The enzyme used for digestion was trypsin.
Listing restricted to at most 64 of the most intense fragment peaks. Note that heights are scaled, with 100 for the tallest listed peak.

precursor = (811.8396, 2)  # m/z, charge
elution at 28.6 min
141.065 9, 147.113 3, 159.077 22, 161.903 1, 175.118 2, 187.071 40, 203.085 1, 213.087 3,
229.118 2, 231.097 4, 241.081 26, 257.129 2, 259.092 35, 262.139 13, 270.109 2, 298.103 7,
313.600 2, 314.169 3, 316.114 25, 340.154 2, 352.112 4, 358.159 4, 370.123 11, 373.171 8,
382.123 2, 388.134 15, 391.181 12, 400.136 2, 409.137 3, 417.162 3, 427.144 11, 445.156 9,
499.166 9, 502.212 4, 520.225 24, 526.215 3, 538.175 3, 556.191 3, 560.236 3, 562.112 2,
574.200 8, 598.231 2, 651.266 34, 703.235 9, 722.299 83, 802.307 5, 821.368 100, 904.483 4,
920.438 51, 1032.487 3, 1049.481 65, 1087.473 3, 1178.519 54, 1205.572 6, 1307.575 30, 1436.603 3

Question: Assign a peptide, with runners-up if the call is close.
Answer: GEEEEEVVAMEEDK [99%]

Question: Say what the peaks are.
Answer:
- y1, 147.113
- y2, 262.139
- y3, 391.181
- y4, 520.225
- y5, 651.266
- y6, 722.299
- y7, 821.368
- y8, 920.438
- y9, 1049.481
- y10, 1178.519
- y11, 1307.575
- y12, 1436.603
- b2, 187.071
- b3, 316.114
- b4, 445.156
- b5, 574.200
- b6, 703.235
- b7, 802.307
- y3-18, 373.171
- y4-18, 502.212
- b3-18, 298.103
- b4-18, 427.144
- b5-18, 556.191
- a2, 159.077
- a4, 417.162
- internal AM, 203.085
- internal EV, 229.118
- internal EE-28, 231.097
- internal EE-18, 241.081
- internal EE, 259.092
- internal EEV, 358.159
- internal EEE-18, 370.123
- internal EEE, 388.134

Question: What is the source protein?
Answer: Nucleolar protein 56 (At1g56110, A0A178WNA8), residues 455 to 468.

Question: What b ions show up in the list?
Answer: b2, b3, b4, b5, b6 and b7.

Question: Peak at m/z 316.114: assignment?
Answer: It is b3 at m/z 316.114: the first 3 residues (GEE), charge 1+.